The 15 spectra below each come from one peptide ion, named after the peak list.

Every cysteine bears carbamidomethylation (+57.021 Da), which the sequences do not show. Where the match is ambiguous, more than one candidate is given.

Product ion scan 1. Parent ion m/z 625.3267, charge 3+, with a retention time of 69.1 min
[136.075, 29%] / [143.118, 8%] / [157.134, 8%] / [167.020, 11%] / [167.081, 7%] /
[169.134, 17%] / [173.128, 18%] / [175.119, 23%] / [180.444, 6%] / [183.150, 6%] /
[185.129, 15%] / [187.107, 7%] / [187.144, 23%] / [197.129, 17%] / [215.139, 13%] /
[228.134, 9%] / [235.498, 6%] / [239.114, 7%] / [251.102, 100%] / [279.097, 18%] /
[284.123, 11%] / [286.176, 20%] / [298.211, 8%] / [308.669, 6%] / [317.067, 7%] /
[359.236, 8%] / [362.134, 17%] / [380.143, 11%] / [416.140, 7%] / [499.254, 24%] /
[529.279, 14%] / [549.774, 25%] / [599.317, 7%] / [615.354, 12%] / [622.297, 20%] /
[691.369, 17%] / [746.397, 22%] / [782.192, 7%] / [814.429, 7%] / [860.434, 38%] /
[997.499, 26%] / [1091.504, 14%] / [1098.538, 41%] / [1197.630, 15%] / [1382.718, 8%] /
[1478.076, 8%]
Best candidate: DYTIALVTHNMQQAIR
Reliability: high, 99%
Fragment assignments: y1 +R (175.119); y3 +AI (359.236); y5 +QQ (615.354); y6 +M (746.397); y7 +N (860.434); y8 +H (997.499); y8^2 (499.254); y9 +T (1098.538); y9^2 (549.774); y10 +V (1197.630); y10^2 (599.317); y12^2 +AL (691.369); b2 +DY (279.097); b3 +T (380.143); b3-H2O (362.134); a2 (251.102); int IA-CO (157.134); int IA (185.129); int TI-CO (187.144); int TI-H2O (197.129); int TI (215.139); int TH (239.114); int TIA (286.176); int IAL (298.211); immonium Y (136.075)

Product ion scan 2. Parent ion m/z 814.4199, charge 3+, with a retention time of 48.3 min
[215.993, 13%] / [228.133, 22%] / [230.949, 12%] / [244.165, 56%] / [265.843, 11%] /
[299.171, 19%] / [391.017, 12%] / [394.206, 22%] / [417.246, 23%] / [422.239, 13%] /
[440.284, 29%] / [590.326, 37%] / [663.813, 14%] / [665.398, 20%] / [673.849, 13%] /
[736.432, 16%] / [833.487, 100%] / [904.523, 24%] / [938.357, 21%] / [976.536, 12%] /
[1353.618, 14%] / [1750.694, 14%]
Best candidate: LNAVSSGNHGDDSVLAAPAGPAPVPK
Reliability: fairly high, 90%
Fragment assignments: y2 +PK (244.165); y4 +PV (440.284); y7 +GPA (665.398); y8 +A (736.432); y9 +P (833.487); y9^2 (417.246); y10 +A (904.523); b2 +LN (228.133); b3 +A (299.171); int PAGPA (394.206)

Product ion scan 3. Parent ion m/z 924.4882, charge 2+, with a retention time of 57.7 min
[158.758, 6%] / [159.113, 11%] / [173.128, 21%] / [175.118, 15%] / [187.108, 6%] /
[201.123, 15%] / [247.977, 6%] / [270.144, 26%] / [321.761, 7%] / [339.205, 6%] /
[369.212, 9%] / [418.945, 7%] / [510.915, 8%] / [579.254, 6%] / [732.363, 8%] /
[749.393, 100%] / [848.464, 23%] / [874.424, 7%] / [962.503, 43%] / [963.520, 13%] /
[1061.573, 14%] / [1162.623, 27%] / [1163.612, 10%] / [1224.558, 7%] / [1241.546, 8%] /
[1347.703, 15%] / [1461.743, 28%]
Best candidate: SISVNGQTVNVPSYQVR
Reliability: high, 99%
Fragment assignments: y1 +R (175.118); y6 (749.393); y7 +V (848.464); y8 +N (962.503); y9 +V (1061.573); y10 +T (1162.623); y12 +GQ (1347.703); y13 +N (1461.743); b2 +SI (201.123); y6-NH3 (732.363); b3-H2O (270.144); b4-H2O (369.212); a2 (173.128); int SV-CO (159.113); int SV (187.108)

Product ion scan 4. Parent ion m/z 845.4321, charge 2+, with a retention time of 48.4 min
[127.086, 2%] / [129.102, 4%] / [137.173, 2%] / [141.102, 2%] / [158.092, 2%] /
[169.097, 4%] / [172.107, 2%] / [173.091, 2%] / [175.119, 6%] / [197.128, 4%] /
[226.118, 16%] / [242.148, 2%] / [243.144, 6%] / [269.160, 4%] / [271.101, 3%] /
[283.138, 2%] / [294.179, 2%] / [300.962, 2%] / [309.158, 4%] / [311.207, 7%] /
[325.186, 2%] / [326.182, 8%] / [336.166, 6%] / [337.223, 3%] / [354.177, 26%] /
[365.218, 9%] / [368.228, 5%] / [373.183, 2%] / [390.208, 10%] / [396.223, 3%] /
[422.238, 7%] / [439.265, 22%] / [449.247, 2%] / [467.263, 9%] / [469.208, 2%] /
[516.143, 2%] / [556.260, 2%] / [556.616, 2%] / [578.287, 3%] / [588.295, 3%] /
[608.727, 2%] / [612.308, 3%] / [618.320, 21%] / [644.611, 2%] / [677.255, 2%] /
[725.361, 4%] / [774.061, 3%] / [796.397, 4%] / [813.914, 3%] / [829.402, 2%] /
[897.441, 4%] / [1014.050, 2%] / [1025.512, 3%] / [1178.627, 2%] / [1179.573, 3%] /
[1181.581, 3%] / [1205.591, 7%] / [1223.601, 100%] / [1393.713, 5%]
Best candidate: AGPAGIPTQTAFSQSTR
Reliability: high, 99%
Fragment assignments: y1 +R (175.119); y5 (578.287); y6 +F (725.361); y7 +A (796.397); y8 +T (897.441); y9 +Q (1025.512); y11 +PT (1223.601); y11^2 (612.308); y13 +GI (1393.713); b3 +AGP (226.118); b5 +AG (354.177); b6 +I (467.263); y1-NH3 (158.092); y11-H2O (1205.591); b5-H2O (336.166); b6-H2O (449.247); b13-H2O (1181.581); a5 (326.182); a6 (439.265); int PA-CO (141.102); int PA (169.097); int TA (173.091); int GPAG (283.138)

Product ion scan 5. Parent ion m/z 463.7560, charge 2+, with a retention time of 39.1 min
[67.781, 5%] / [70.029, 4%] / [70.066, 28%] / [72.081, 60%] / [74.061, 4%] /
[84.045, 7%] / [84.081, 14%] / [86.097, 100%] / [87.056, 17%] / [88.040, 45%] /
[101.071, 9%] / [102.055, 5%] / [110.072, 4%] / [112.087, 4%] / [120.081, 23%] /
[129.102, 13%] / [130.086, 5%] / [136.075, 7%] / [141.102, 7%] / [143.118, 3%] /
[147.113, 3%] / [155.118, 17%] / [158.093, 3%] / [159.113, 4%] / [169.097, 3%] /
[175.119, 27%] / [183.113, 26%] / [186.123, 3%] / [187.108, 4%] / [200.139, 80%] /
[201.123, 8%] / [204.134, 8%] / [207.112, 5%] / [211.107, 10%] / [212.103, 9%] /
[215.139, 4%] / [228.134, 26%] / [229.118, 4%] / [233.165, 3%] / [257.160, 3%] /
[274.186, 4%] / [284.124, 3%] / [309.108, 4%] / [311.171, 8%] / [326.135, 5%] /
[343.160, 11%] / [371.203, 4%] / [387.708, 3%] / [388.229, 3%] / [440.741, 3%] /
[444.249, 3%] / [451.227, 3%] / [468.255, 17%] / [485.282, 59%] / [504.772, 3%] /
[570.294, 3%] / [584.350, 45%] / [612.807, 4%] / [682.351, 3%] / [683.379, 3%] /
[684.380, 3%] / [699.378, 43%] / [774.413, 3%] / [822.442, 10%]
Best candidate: NLDVPNVR
Reliability: high, 99%
Fragment assignments: y1 +R (175.119); y2 +V (274.186); y3 +N (388.229); y4 +P (485.282); y5 +V (584.350); y6 +D (699.378); b2 +NL (228.134); b3 +D (343.160); y1-NH3 (158.093); y2-NH3 (257.160); y3-NH3 (371.203); y4-NH3 (468.255); y6-NH3 (682.351); b2-NH3 (211.107); b3-NH3 (326.135); a1 (87.056); a2 (200.139); int LD-CO (201.123); int PN (212.103); int LD (229.118); int VPN (311.171); immonium P (70.066); immonium V (72.081); immonium L/I (86.097); immonium D (88.040); immonium R-NH3 (112.087)

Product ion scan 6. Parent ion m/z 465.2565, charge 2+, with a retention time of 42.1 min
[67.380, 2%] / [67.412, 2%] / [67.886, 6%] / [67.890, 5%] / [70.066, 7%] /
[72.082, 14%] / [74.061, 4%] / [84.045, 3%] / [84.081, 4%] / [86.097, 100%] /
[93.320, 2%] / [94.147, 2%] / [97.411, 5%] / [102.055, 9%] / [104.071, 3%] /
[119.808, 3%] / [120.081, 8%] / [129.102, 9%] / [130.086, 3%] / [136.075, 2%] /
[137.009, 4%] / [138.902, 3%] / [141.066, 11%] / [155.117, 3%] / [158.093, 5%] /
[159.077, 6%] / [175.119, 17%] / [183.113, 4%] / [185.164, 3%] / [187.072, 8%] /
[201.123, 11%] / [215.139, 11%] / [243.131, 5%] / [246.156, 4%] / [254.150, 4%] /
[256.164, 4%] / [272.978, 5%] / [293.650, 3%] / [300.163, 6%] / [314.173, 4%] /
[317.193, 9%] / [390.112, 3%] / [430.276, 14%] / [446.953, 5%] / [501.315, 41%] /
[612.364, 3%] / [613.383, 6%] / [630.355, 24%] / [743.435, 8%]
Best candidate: ADLEALAAR
Reliability: high, 99%
Fragment assignments: y1 +R (175.119); y2 +A (246.156); y3 +A (317.193); y4 +L (430.276); y5 +A (501.315); y6 +E (630.355); y7 +L (743.435); b2 +AD (187.072); y1-NH3 (158.093); y3-NH3 (300.163); a2 (159.077); int LE-CO (215.139); int LE (243.131); int ALA (256.164); int LEA (314.173); immonium E-H2O (84.045); immonium L/I (86.097); immonium E (102.055)

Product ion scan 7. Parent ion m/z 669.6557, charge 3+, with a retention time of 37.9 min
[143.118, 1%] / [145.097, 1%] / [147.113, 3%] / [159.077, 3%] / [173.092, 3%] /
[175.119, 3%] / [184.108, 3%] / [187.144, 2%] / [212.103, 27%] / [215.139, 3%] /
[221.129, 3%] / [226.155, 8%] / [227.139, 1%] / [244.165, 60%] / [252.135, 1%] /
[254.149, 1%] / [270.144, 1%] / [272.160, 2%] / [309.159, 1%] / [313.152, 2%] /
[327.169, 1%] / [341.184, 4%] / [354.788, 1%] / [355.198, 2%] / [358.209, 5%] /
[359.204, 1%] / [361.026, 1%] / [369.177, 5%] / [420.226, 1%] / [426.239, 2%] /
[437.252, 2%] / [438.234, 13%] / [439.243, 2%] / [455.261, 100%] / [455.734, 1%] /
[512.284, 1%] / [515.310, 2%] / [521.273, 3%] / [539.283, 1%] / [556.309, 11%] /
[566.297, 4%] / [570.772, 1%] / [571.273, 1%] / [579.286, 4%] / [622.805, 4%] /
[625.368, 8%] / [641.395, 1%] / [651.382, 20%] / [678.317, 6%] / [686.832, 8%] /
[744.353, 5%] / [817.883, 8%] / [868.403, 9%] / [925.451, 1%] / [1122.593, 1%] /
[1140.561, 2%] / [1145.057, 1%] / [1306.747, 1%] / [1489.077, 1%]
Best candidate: TGLTFDQSPTNNTDRSPR
Reliability: high, 99%
Fragment assignments: y1 +R (175.119); y3 +SP (359.204); y4 +R (515.310); y10^2 (579.286); y11^2 +S (622.805); y12^2 +Q (686.832); y13^2 +D (744.353); y14^2 +F (817.883); b2 +TG (159.077); b3 +L (272.160); b16^2 (868.403); y10-NH3^2 (570.772); y12-NH3^2 (678.317); b3-H2O (254.149); b4-H2O (355.198); a3 (244.165); int QSP (313.152); y10-NH3^2 13C (571.273)

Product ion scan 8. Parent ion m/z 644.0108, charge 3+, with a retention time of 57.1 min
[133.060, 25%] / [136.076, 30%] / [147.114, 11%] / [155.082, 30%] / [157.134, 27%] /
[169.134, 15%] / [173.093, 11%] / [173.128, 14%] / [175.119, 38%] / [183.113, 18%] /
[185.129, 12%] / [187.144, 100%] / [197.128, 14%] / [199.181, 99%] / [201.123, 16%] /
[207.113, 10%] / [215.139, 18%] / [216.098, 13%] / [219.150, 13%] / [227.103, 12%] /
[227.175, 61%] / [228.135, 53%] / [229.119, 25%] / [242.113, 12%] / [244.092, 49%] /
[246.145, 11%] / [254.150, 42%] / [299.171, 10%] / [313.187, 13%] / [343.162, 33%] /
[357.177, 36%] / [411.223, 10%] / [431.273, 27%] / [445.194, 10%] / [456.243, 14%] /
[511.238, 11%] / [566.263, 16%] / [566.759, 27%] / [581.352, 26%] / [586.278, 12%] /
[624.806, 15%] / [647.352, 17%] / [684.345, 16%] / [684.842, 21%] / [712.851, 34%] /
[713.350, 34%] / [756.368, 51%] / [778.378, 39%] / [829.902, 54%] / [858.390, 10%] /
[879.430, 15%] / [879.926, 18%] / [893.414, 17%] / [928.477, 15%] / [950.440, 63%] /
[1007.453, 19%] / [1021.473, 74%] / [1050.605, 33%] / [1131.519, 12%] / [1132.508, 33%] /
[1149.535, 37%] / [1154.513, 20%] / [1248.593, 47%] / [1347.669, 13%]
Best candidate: ILLNEVVQAGDMTDKQR
Reliability: fairly high, 90%
Fragment assignments: y1 +R (175.119); y3 +KQ (431.273); y5 +TD (647.352); y6 +M (778.378); y7 +D (893.414); y8 +G (950.440); y9 +A (1021.473); y9^2 (511.238); y10 +Q (1149.535); y11 +V (1248.593); y11^2 (624.806); y12 +V (1347.669); b2 +IL (227.175); y10-H2O (1131.519); y10-NH3 (1132.508); y10-H2O^2 (566.263); y10-NH3^2 (566.759); a2 (199.181); int AGD (244.092); int VQA (299.171); int NEV (343.162); int LNE (357.177); int LNEV (456.243)

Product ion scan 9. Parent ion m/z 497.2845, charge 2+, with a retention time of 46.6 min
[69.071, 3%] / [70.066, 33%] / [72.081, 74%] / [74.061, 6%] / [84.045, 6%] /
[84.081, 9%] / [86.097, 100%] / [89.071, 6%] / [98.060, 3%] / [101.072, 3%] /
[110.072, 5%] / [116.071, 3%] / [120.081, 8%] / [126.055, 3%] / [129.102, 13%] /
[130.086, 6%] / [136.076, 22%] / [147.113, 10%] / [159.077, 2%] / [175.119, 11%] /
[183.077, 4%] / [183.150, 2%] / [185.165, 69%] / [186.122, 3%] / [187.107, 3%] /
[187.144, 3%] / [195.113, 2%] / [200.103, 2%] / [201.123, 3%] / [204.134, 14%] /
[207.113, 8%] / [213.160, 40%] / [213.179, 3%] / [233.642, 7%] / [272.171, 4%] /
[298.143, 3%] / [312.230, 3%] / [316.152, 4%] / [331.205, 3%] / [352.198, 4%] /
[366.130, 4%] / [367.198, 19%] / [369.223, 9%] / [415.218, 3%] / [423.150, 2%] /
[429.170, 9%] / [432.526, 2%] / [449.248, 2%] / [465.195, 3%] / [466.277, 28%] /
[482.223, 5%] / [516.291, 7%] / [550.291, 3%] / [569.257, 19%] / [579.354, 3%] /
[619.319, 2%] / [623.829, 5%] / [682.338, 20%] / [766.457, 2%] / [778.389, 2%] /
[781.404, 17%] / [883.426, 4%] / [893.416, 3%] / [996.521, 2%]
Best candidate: VLVLSDYGK
Reliability: high, 99%
Fragment assignments: y1 +K (147.113); y2 +G (204.134); y3 +Y (367.198); y4 +D (482.223); y5 +S (569.257); y6 +L (682.338); y7 +V (781.404); b2 +VL (213.160); b3 +V (312.230); y1-H2O (129.102); y1-NH3 (130.086); y2-H2O (186.122); y2-NH3 (187.107); y4-NH3 (465.195); a2 (185.165); int LS (201.123); int LSD (316.152); int SDY (366.130); int VLSD (415.218); int SDYG (423.150); immonium V (72.081); immonium K-NH3 (84.081); immonium L/I (86.097); immonium Y (136.076)

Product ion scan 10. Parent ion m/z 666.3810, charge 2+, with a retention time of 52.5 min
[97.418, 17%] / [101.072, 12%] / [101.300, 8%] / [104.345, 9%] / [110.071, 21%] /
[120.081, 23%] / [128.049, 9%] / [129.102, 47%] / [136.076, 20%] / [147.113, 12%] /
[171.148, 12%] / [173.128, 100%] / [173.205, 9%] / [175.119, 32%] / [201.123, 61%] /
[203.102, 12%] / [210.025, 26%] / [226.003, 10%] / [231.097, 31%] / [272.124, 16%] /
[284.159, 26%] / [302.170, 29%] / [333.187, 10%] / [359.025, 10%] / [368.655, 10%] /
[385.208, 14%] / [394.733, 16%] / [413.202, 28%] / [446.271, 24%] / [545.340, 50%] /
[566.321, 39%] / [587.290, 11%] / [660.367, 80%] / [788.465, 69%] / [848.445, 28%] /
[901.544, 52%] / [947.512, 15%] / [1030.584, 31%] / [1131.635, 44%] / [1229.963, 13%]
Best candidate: SLTEIKDVLASR
Reliability: high, 99%
Fragment assignments: y1 +R (175.119); y3 +AS (333.187); y4 +L (446.271); y5 +V (545.340); y6 +D (660.367); y7 +K (788.465); y7^2 (394.733); y8 +I (901.544); y9 +E (1030.584); y10 +T (1131.635); y10^2 (566.321); b2 +SL (201.123); b3 +T (302.170); b3-H2O (284.159); b4-H2O (413.202); b7-H2O^2 (385.208); a2 (173.128); int TE-CO (203.102); int TE (231.097)

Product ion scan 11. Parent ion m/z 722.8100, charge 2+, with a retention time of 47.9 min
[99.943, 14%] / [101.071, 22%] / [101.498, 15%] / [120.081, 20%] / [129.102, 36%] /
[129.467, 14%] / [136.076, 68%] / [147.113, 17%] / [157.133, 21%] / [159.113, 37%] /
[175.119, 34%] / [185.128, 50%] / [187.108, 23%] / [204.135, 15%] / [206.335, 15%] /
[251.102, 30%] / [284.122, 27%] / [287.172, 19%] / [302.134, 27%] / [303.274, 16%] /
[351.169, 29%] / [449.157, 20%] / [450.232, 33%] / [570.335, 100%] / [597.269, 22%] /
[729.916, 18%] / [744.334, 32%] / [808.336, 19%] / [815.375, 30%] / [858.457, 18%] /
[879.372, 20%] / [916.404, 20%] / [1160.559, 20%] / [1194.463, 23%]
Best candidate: VSDYTAFM(ox)YM(ox)GK
Reliability: high, 99%
Fragment assignments: y1 +K (147.113); y2 +G (204.135); y3 +M(ox) (351.169); y6 +FM(ox)Y (808.336); y7 +A (879.372); b2 +VS (187.108); b3 +D (302.134); y1-H2O (129.102); y3-CH4SO (287.172); y4-CH4SO (450.232); y5-CH4SO (597.269); y6-CH4SO (744.334); y7-CH4SO (815.375); b3-H2O (284.122); a2 (159.113); immonium F (120.081); immonium Y (136.076)

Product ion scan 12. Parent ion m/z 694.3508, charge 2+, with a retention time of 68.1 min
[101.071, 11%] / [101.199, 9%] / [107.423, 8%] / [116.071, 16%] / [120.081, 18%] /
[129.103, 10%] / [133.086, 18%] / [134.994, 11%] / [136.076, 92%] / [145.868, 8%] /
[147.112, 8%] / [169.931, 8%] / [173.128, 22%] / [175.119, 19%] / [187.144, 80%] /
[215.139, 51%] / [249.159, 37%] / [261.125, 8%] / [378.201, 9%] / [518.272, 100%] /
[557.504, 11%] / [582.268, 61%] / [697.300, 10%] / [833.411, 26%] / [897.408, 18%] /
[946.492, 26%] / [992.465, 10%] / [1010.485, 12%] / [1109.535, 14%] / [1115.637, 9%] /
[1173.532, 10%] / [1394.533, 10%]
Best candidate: TLYLSLDPYM(ox)R
Reliability: high, 99%
Fragment assignments: y1 +R (175.119); y4 +PYM(ox) (582.268); y5 +D (697.300); y7 +SL (897.408); y8 +L (1010.485); b2 +TL (215.139); b3 +Y (378.201); y4-CH4SO (518.272); y7-CH4SO (833.411); y8-CH4SO (946.492); a2 (187.144); int PY (261.125); immonium Y (136.076)

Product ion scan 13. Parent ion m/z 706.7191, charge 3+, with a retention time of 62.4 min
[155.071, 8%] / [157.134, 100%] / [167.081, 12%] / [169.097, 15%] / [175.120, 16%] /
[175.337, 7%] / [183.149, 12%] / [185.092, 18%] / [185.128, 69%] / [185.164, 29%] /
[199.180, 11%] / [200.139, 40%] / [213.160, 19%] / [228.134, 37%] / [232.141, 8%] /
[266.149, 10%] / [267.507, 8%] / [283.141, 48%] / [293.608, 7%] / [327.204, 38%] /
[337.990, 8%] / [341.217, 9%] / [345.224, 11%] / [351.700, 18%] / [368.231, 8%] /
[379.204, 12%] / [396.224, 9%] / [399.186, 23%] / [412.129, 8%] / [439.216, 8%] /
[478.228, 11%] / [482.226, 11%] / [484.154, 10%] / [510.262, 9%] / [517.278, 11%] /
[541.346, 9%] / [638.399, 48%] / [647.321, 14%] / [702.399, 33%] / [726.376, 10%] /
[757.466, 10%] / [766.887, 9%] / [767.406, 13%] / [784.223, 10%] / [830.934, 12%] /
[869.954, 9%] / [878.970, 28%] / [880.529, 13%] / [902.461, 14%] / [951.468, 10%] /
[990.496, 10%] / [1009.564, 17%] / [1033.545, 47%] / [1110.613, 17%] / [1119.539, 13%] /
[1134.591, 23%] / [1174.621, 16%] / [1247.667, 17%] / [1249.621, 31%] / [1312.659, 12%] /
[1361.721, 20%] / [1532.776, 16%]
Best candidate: AIIPANINHTELEPM(ox)IIGR
Reliability: fairly high, 90%
Fragment assignments: y1 +R (175.120); y2 +G (232.141); y3 +I (345.224); y6 +PM(ox)I (702.399); y6^2 (351.700); b2 +AI (185.128); b11 (1174.621); b15^2 (830.934); y5-CH4SO (541.346); y6-CH4SO (638.399); y8-CH4SO (880.529); y9-CH4SO (1009.564); y10-CH4SO (1110.613); y12-CH4SO (1361.721); y16-NH3^2 (902.461); a2 (157.134); int PAN (283.141); int IPAN (396.224)

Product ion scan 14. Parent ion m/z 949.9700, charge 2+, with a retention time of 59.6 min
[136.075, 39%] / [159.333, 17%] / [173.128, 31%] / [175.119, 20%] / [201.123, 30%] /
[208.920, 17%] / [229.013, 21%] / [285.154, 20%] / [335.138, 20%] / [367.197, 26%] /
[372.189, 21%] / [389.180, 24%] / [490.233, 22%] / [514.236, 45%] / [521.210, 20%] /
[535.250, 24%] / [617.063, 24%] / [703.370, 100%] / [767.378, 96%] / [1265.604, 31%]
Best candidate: SLGNYVGIQEAPGVM(ox)YGK
Reliability: fairly high, 90%
Fragment assignments: y3 +YGK (367.197); y4 +M(ox) (514.236); y7 +PGV (767.378); y12 (1265.604); b2 +SL (201.123); b4 +GN (372.189); b5 +Y (535.250); a2 (173.128); int LGN (285.154); int GNY (335.138); immonium Y (136.075)

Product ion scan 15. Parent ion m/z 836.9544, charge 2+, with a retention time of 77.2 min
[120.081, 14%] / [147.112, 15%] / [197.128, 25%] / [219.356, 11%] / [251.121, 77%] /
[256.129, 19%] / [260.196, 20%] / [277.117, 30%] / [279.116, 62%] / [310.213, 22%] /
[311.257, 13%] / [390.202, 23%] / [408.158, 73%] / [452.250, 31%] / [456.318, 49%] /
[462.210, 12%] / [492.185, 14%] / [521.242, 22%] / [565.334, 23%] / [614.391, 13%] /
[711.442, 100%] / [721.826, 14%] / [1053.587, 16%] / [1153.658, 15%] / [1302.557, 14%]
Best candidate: MFELVDNIPASPVIK
Reliability: high, 99%
Fragment assignments: y1 +K (147.112); y2 +I (260.196); y4 +PV (456.318); y6 +AS (614.391); y7 +P (711.442); y10 +DNI (1053.587); b2 +MF (279.116); b3 +E (408.158); b4 +L (521.242); a2 (251.121); int PV (197.128); int PAS (256.129); int FE (277.117); int PVI (310.213); int FEL (390.202); int PASPV (452.250); int PASPVI (565.334); immonium F (120.081)

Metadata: The sample was digested using trypsin. These are HCD spectra acquired on Q Exactive.